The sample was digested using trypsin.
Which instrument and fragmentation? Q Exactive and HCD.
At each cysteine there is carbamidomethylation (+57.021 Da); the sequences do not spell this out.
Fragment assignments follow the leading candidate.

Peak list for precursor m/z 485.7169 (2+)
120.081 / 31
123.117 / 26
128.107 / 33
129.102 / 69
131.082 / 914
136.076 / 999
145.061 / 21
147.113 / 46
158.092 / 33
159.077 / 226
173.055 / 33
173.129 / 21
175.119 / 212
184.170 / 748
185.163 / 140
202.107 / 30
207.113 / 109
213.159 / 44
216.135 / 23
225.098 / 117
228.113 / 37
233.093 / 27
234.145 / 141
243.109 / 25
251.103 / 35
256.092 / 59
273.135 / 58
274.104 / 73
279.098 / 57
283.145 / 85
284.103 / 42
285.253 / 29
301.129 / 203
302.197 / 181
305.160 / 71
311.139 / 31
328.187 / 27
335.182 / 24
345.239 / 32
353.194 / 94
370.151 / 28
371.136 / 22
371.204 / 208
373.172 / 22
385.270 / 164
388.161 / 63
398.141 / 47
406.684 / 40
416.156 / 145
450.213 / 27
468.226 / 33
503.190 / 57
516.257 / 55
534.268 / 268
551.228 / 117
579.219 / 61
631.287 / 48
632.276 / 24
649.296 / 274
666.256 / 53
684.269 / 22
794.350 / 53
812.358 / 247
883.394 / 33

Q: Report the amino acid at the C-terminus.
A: It is lysine (K).

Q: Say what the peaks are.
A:
147.113 y1
234.145 y2
371.204 y3
534.268 y4
649.296 y5
812.358 y6
406.684 y6^2+
883.394 y7
159.077 b2
129.102 y1-H2O
216.135 y2-H2O
353.194 y3-H2O
516.257 y4-H2O
631.287 y5-H2O
794.350 y6-H2O
131.082 a2
225.098 int(HS)
251.103 int(YD-CO)
273.135 int(YH-CO)
279.098 int(YD)
301.129 int(YH)
370.151 int(YHS-H2O)
388.161 int(YHS)
416.156 int(DYH)
503.190 int(DYHS)
579.219 int(YDYH)
136.076 imm. Y

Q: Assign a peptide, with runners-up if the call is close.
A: SAYDYHSK
Posterior probability: 0.99

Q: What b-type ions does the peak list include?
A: b2.

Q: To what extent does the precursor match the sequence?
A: Since the calculated m/z is 485.7169, the error works out to 0.0 ppm.